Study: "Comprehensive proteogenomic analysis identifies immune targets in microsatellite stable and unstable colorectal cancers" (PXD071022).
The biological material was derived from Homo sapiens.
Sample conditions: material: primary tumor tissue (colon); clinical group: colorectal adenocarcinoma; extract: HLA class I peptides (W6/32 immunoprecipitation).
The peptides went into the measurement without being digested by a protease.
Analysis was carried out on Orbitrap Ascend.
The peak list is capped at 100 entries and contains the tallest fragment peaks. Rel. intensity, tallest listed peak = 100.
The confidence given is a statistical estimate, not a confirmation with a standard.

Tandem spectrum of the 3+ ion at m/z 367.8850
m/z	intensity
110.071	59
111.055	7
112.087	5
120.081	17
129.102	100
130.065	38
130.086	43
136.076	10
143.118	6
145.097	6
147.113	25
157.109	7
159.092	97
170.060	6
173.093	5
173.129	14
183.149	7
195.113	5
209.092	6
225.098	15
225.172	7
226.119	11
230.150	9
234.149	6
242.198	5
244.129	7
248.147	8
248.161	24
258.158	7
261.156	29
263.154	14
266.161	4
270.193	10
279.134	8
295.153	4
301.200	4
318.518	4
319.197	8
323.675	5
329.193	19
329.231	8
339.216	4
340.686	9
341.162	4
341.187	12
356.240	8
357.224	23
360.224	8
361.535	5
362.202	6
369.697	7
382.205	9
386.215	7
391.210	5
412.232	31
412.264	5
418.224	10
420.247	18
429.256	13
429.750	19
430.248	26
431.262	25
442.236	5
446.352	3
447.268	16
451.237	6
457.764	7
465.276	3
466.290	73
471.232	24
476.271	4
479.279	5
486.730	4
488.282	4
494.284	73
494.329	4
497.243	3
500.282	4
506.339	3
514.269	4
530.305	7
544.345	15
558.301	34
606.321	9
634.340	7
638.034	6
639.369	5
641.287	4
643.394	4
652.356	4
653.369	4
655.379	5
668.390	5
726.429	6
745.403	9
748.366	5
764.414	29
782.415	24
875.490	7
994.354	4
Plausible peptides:
1) RTATQLAVNK: almost certain
Modifications: none; Calculated mass: 1100.6302 Da; Error: +2.7 ppm; Intensity explained: 27%; Cleavages seen: 7 of 9; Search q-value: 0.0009; Protein: T-complex protein 1 subunit eta (CCT7, Q99832); Protein's organism: Homo sapiens; Residues the ladder does not order: R1-T2, T4-Q5
Matched peaks:
- R-NH3 immonium, 112.09
- y1-H2O, 129.10
- y1-NH3, 130.09
- y1, 147.11
- y2-NH3, 244.13
- b2, 258.16
- y2, 261.16
- a3, 301.20
- b3, 329.19
- y3, 360.22
- b4-H2O, 412.23
- y4, 431.26
- a5, 530.31
- y5, 544.35
- b5, 558.30
- b6-H2O, 653.37
- y6-NH3, 655.38